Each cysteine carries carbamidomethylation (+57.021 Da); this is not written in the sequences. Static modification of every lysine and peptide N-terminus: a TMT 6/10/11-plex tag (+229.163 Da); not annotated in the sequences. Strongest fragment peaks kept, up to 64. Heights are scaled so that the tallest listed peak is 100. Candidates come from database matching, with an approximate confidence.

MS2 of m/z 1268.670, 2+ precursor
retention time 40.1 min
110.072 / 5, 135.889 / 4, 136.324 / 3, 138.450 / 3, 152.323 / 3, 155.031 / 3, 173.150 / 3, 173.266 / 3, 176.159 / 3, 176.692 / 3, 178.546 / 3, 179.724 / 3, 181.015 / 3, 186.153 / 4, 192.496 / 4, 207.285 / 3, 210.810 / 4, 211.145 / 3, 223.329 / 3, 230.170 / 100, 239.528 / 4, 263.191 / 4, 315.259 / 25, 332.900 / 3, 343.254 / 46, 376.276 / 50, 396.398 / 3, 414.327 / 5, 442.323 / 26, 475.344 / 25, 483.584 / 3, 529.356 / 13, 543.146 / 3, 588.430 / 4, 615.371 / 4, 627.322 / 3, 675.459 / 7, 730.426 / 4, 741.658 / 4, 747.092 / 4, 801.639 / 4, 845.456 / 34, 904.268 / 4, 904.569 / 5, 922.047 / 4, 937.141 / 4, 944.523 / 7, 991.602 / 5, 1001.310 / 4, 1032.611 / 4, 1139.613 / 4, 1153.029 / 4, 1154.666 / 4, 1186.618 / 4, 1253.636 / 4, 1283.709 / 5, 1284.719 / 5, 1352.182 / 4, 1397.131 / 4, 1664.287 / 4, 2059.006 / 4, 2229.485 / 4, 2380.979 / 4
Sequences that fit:
  IVSSNDVGHDEYSTQSLVK: almost certain, 99%
Formula: C104[13C]8H180N26[15N]2O38 | Source protein: Spectrin beta chain, non-erythrocytic 1 (Sptbn1, Q62261) | Residues: 766-784 | Taxon: Mus musculus | Precursor neutral mass: 2535.325 Da | Residues whose order the peaks leave open: S4-N5, G8-D10, T14-Q15
Peaks accounted for:
110.072 / 5 <Imm-H>, 135.889 / 4 <n/a>, 136.324 / 3 <n/a>, 138.450 / 3 <n/a>, 152.323 / 3 <n/a>, 155.031 / 3 <n/a>, 173.150 / 3 <n/a>, 173.266 / 3 <n/a>, 176.159 / 3 <n/a>, 176.692 / 3 <n/a>, 178.546 / 3 <n/a>, 179.724 / 3 <n/a>, 181.015 / 3 <n/a>, 186.153 / 4 <n/a>, 192.496 / 4 <n/a>, 207.285 / 3 <n/a>, 210.810 / 4 <n/a>, 211.145 / 3 <n/a>, 223.329 / 3 <n/a>, 230.170 / 100 <cleaved tag>, 239.528 / 4 <n/a>, 263.191 / 4 <n/a>, 315.259 / 25 <a1>, 332.900 / 3 <n/a>, 343.254 / 46 <b1>, 376.276 / 50 <y1>, 396.398 / 3 <n/a>, 414.327 / 5 <a2>, 442.323 / 26 <b2>, 475.344 / 25 <y2>, 483.584 / 3 <n/a>, 529.356 / 13 <b3>, 543.146 / 3 <n/a>, 588.430 / 4 <y3>, 615.371 / 4 <n/a>, 627.322 / 3 <b10^2>, 675.459 / 7 <y4>, 730.426 / 4 <b5>, 741.658 / 4 <n/a>, 747.092 / 4 <n/a>, 801.639 / 4 <n/a>, 845.456 / 34 <b6>, 904.268 / 4 <n/a>, 904.569 / 5 <y6>, 922.047 / 4 <n/a>, 937.141 / 4 <n/a>, 944.523 / 7 <b7>, 991.602 / 5 <y7>, 1001.310 / 4 <n/a>, 1032.611 / 4 <n/a>, 1139.613 / 4 <n/a>, 1153.029 / 4 <n/a>, 1154.666 / 4 <y8>, 1186.618 / 4 <n/a>, 1253.636 / 4 <b10>, 1283.709 / 5 <y9>, 1284.719 / 5 <y9 13C>, 1352.182 / 4 <n/a>, 1397.131 / 4 <n/a>, 1664.287 / 4 <n/a>, 2059.006 / 4 <n/a>, 2229.485 / 4 <n/a>, 2380.979 / 4 <n/a>

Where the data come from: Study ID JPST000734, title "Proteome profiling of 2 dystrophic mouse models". Biological source: Mus musculus. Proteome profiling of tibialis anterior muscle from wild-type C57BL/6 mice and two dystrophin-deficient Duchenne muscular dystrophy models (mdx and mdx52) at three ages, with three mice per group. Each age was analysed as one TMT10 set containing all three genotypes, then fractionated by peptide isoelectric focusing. Sample conditions: strain: C57BL/6 background; material: tibialis anterior muscle; health: mixed: healthy and Duchenne muscular dystrophy models; time: 80 weeks of age; multiplexed genotypes: wild type, mdx, mdx52 (3 mice each); fraction: IEF fraction 48. Enzyme used for proteolysis: trypsin. Note that the data were acquired on Q Exactive with HCD fragmentation.